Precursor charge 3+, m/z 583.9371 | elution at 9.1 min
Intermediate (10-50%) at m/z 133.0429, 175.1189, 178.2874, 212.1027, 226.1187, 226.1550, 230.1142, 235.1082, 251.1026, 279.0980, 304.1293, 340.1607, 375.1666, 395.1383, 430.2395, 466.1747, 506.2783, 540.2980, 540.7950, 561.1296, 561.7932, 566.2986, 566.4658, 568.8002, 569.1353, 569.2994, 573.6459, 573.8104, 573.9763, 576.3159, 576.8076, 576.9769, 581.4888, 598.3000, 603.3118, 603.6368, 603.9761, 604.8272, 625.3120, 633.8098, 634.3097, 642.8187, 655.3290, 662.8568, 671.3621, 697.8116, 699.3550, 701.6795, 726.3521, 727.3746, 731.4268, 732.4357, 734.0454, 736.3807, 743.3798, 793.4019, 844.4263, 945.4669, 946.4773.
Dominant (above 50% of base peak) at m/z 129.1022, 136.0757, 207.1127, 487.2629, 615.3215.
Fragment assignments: y1 +R = 175.1189, y4 +PSA = 430.2395, y5 +G = 487.2629, y6 +Q = 615.3215, y7 +Q = 743.3798, y8 +T = 844.4263, y9 +T = 945.4669, y12(2+) +PNQ = 642.8187, b2 +AY = 235.1082, b3 +C(cam) = 395.1383, b4 +A = 466.1747, y6-NH3 = 598.3000, y7-NH3 = 726.3521, y12-H2O(2+) = 633.8098, y12-NH3(2+) = 634.3097, a2 = 207.1127, int PNQ = 340.1607, imm(C(cam)) = 133.0429, imm(Y) = 136.0757
Leading candidate: AYC(cam)APNQTTQQGPSAR - high
Molecular formula: C71H112N24O26S
Calculated monoisotopic mass: 1748.7900 Da
Mass error: -0.3 ppm
Explained intensity: 43%
Bonds covered: 10 of 15
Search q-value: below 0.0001
Observed mass: 1748.789 Da

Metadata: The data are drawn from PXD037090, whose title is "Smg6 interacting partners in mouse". Source species: Mus musculus. Adult mouse testis lysate in nondenaturing buffer; IP with anti-SMG6, anti-SMG7 or rabbit IgG on Dynabeads Protein G; washed; nanoLC (C18, 30 min gradient) Orbitrap MS with HCD data-dependent acquisition. The sample: material: chromatoid body from testis; genotype: control (Smg6 floxed, Ngn3-Cre negative); extract: DDX4 immunoprecipitation (chromatoid body isolation). Proteins were cut into peptides with trypsin. Spectra were recorded on LTQ Orbitrap Elite using HCD fragmentation.